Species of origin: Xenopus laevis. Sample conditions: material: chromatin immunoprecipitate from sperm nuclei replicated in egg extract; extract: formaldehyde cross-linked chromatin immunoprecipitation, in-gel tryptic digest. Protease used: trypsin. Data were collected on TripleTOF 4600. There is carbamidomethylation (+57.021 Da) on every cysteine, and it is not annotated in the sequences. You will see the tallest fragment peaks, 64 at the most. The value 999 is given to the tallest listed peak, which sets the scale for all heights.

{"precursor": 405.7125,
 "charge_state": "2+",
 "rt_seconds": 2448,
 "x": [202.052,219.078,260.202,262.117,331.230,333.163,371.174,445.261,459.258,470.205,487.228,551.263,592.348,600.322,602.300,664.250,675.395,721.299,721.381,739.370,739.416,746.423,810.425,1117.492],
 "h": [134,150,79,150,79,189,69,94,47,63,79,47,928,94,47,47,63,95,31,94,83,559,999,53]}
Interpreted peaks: 260.202: y2, 331.230: y3, 592.348: y5, 739.370: y6, 219.078: b2, 487.228: b5-CH4SO
Peptide call: AM(+15.99)FNALK
Probability correct: 0.98
Modified residues: oxidation on M2 | Intensity explained: 33% | Bond coverage: 4 of 6 | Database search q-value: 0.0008 | Precursor neutral mass: 809.410 Da | Order taken from the database: F3-N4, L6-K7